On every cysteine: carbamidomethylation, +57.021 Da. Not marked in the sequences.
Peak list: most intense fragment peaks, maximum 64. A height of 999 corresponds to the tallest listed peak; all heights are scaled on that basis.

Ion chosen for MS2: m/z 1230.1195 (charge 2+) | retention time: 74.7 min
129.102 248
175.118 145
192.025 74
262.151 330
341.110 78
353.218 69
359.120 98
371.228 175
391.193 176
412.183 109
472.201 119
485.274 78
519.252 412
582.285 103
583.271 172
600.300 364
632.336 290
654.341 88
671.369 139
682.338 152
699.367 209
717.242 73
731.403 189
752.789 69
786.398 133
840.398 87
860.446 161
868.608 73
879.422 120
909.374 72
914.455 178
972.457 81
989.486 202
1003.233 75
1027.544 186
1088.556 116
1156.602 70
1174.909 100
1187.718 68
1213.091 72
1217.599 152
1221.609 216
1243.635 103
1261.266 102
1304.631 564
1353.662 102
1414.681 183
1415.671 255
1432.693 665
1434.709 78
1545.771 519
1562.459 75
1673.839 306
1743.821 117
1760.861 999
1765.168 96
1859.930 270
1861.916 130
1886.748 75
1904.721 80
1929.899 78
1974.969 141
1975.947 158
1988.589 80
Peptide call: KLENDVSQLQSEVEEVIQESR
Confidence: 0.99
Modified residues: none; Monoisotopic mass: 2458.2187 Da; Source protein: Myosin-8 (MYH8, P13535); Taxon: Homo sapiens; Residues the ladder does not order: K1-E3
Annotation:
129.102 248 unassigned
175.118 145 y1
192.025 74 unassigned
262.151 330 y2
341.110 78 int(END-H2O)
353.218 69 b3-H2O
359.120 98 int(END)
371.228 175 b3
391.193 176 y3
412.183 109 unassigned
472.201 119 int(LEND)
485.274 78 b4
519.252 412 y4
582.285 103 b5-H2O
583.271 172 b5-NH3
600.300 364 b5
632.336 290 y5
654.341 88 unassigned
671.369 139 a6
682.338 152 b6-NH3
699.367 209 b6
717.242 73 unassigned
731.403 189 y6
752.789 69 unassigned
786.398 133 b7
840.398 87 unassigned
860.446 161 y7
868.608 73 unassigned
879.422 120 unassigned
909.374 72 unassigned
914.455 178 b8
972.457 81 y8-NH3
989.486 202 y8
1003.233 75 unassigned
1027.544 186 b9
1088.556 116 y9
1156.602 70 unassigned
1174.909 100 unassigned
1187.718 68 unassigned
1213.091 72 unassigned
1217.599 152 y10
1221.609 216 precursor-NH3²⁺
1243.635 103 unassigned
1261.266 102 unassigned
1304.631 564 y11
1353.662 102 b12-H2O
1414.681 183 y12-H2O
1415.671 255 y12-NH3
1432.693 665 y12
1434.709 78 unassigned
1545.771 519 y13
1562.459 75 unassigned
1673.839 306 y14
1743.821 117 y15-NH3
1760.861 999 y15
1765.168 96 unassigned
1859.930 270 y16
1861.916 130 unassigned
1886.748 75 unassigned
1904.721 80 unassigned
1929.899 78 unassigned
1974.969 141 y17
1975.947 158 unassigned
1988.589 80 unassigned

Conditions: Sample: Homo sapiens. Sample details: clinical group: histologically normal; time: adult; material: esophagus; extract: basic reversed-phase peptide fractionation; method: basic reversed-phase fractionation, LTQ Orbitrap Elite; fraction: 16. Proteolysis: trypsin. Fragmented by HCD.